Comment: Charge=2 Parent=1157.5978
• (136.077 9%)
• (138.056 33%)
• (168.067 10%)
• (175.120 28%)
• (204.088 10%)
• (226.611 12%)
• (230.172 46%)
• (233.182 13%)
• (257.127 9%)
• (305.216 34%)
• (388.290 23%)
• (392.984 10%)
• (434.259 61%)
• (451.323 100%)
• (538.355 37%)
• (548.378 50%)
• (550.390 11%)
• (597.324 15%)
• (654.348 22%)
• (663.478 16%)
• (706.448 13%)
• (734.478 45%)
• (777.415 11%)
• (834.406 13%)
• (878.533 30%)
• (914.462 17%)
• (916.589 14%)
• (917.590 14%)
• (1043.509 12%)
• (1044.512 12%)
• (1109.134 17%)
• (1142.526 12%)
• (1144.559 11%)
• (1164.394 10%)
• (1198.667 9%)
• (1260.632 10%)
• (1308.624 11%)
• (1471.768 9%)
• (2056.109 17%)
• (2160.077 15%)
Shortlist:
1. (tmtpro)-EYGPYETYEGSPVSK(tmtpro) (0.99)
Mods: a TMTpro tag on the N-terminus and a TMTpro tag on K15 | Theoretical neutral mass: 2313.1662 Da | Intensity explained: 47% | Bonds covered: 10 of 14 | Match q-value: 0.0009 | Protein's organism: Mus musculus | Neutral mass: 2313.181 Da
Fragment ions: 136.077 (imm. Y), 305.216 (whole tag), 434.259 (b1), 451.323 (y1), 538.355 (y2), 597.324 (b2), 654.348 (b3), 734.478 (y4), 878.533 (y6), 914.462 (b5), 1043.509 (b6), 1044.512 (b6+i), 1144.559 (b7)

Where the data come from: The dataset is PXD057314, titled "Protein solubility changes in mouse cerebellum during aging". The sample was obtained from Mus musculus. Recorded for this sample: run type: fraction series; material: cerebellum; fraction: 54. Digestion protease: trypsin. Spectra were acquired by HCD fragmentation; the instrument was Orbitrap Exploris 480.